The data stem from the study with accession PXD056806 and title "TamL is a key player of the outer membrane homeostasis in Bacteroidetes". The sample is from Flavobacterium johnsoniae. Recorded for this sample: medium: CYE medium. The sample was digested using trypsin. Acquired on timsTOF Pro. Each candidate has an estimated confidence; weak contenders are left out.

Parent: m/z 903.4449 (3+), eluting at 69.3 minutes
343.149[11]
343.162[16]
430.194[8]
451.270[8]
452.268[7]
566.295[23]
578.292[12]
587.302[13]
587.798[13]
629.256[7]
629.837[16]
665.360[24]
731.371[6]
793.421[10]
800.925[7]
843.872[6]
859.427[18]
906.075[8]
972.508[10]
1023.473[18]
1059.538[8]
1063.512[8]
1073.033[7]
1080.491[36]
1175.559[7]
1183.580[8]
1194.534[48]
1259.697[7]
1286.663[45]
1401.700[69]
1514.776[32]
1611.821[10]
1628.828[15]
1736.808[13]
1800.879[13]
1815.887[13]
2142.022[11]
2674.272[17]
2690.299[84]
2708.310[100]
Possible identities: {"LNDPKYQISNLDLNGDDQVDYLR": "very high, 99%"}
Modifications: none; Molecular formula: C117H182N32O42; Precursor mass error: +1.5 ppm; Explained intensity: 74%; Backbone bonds with an ion: 16 of 22; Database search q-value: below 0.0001; Residues the ladder does not order: L1-D3, P4-Y6, Y21-R23
Explained peaks: precursor (2708.310), b12 (1401.700), y10 (1194.534), b11 (1286.663), y9 (1080.491), b13 (1514.776), y5 (665.360), y4 (566.295), b7 (859.427), y8 (1023.473), b3 (343.162), b14 (1628.828), y15 (1736.808), b10^2+ isotope (587.798), b10^2+ (587.302), b16 (1800.879), b10-18^2+ (578.292), b14-17 (1611.821), y6 (793.421), b8 (972.508), y3 (451.270), b9 (1059.538), b19-17^2+ (1063.512), internal SNLD (430.194), y20^2+ (1183.580), b6 (731.371)